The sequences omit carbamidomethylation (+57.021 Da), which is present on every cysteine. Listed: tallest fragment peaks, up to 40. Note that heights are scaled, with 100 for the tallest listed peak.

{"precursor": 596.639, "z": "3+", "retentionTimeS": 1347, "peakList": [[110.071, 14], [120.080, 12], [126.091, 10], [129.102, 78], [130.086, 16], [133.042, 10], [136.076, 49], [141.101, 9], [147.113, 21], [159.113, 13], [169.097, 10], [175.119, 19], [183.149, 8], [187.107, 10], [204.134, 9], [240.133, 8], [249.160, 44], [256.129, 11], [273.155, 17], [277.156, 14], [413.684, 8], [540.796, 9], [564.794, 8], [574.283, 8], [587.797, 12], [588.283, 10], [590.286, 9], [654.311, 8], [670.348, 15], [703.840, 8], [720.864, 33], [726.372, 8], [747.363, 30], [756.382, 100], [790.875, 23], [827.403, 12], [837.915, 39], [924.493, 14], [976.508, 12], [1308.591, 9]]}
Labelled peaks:
  175.119 y1 +R
  924.493 y8
  720.864 y13^2+
  756.382 y14^2+ +A
  837.915 y15^2+ +Y
  277.156 b2 +LY
  249.160 a2
  110.071 immonium H
  136.076 immonium Y
Suggested sequence: LYATGSRDPSTEVHVR [90%]
PTMs: none | Molecular formula: C76H122N24O26 | Cleavages seen: 5 of 15 | Neutral mass: 1786.895 Da | Stretches of unproven order: T4-D8, P9-V15

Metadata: Sample details: run type: standard. Fragmentation used: HCD. The sample consists of synthetic peptides.